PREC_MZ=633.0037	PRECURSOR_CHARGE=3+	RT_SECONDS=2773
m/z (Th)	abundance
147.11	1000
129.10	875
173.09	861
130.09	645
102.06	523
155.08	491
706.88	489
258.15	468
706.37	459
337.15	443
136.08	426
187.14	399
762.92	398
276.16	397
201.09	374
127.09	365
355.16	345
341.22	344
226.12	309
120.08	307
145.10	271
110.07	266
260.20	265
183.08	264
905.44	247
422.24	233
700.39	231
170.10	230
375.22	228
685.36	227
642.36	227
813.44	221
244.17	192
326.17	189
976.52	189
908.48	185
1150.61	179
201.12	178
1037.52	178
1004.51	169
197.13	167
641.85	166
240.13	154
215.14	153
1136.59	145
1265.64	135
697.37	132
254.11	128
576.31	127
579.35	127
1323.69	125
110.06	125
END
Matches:
1. EAATLESERPLPVEVEK | very strong, 99%
Modifications: none; Molecular formula: C82H137N21O30; Precursor mass error: +2.8 ppm; Intensity explained: 58%; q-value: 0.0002; Protein match: Heparin binding growth factor (HDGF, F6ZN26); Taxon: Equus caballus
Explained peaks:
102.06  a1
129.10  y1-18
130.09  y1-17
147.11  y1
173.09  a2
183.08  b2-18
187.14  TL-28 internal
197.13  PV internal
201.09  b2
215.14  TL internal
254.11  b3-18
258.15  y2-18
276.16  y2
326.17  PVE internal
355.16  b4-18
375.22  y3
641.85  y11^2
642.36  y11^2 isotope
697.37  b13^2
700.39  y6
706.37  y12^2
706.88  y12^2 isotope
762.92  y13^2
813.44  y14^2

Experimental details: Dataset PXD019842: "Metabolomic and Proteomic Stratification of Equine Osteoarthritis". The sample was prepared from Equus caballus. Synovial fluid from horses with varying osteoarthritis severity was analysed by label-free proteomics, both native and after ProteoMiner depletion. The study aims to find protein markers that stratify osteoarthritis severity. Sample details: material: synovial fluid; extract: ProteoMiner depleted. Digested with trypsin. The instrument was Q Exactive.